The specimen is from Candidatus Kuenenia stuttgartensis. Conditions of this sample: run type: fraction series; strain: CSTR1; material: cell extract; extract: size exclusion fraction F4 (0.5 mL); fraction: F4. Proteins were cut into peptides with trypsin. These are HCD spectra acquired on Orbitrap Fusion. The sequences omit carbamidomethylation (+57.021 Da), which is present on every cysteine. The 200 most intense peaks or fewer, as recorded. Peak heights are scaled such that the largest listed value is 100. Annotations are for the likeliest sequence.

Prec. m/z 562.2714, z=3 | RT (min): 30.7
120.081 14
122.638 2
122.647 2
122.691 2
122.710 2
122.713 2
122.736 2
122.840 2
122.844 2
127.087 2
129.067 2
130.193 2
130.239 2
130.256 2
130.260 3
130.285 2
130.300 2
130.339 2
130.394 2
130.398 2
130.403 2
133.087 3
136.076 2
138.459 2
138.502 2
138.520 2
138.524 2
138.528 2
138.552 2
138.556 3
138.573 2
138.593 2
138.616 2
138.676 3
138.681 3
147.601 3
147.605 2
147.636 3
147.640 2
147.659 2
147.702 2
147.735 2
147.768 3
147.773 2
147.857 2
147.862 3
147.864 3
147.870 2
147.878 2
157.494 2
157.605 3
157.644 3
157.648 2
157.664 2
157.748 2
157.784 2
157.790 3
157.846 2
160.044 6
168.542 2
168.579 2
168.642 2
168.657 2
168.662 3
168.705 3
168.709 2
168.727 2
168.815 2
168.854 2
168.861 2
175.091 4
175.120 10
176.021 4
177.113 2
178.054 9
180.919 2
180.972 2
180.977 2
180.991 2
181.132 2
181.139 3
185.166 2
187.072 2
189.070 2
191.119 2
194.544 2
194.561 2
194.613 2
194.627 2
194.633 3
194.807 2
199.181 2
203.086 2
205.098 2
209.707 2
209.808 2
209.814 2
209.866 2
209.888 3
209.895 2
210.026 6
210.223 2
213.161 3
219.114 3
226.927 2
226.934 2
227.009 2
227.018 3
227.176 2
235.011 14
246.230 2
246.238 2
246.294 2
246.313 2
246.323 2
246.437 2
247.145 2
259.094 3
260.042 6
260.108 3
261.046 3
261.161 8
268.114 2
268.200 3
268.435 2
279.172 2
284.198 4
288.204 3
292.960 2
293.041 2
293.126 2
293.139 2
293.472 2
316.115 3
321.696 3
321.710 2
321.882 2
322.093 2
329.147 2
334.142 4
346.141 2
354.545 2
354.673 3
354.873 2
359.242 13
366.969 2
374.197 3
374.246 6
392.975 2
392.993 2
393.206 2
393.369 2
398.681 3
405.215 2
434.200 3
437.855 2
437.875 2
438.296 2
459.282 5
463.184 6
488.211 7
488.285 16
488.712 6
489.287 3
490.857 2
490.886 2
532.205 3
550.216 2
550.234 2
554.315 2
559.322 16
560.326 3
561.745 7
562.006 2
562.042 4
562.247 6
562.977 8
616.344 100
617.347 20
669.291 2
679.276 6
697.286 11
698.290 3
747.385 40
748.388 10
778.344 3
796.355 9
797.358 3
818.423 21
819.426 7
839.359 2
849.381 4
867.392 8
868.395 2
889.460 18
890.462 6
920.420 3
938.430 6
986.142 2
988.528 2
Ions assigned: 175.120 (y1 +R); 288.204 (y2 +I); 359.242 (y3 +A); 488.285 (y4 +E); 559.322 (y5 +A); 616.344 (y6 +G); 747.385 (y7 +M); 374.197 (y7++); 818.423 (y8 +A); 889.460 (y9 +A); 988.528 (y10 +V); 205.098 (b2 +FG); 334.142 (b3 +E); 463.184 (b4 +E); 550.216 (b5 +S); 697.286 (b6 +F); 796.355 (b7 +V); 867.392 (b8 +A); 938.430 (b9 +A); 532.205 (b5-H2O); 679.276 (b6-H2O); 778.344 (b7-H2O); 849.381 (b8-H2O); 920.420 (b9-H2O); 669.291 (a6); 129.067 (int GA); 175.091 (int AM-CO); 187.072 (int GE); 189.070 (int MG); 203.086 (int AM); 247.145 (int FV); 259.094 (int EE); 260.108 (int AMG); 316.115 (int GEE); 329.147 (int GAEA); 405.215 (int SFVA); 120.081 (immonium F); 489.287 (y4 iso1); 560.326 (y5 iso1); 617.347 (y6 iso1); 698.290 (b6 iso1); 748.388 (y7 iso1); 797.358 (b7 iso1); 819.426 (y8 iso1); 868.395 (b8 iso1); 890.462 (y9 iso1)
First choice: FGEESFVAAMGAEAIR, 99%
Error: -0.2 ppm; Bond coverage: 14 of 15; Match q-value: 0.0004; Protein's organism: Kuenenia stuttgartiensis; Precursor neutral mass: 1683.792 Da; Residues the ladder does not order: F1-G2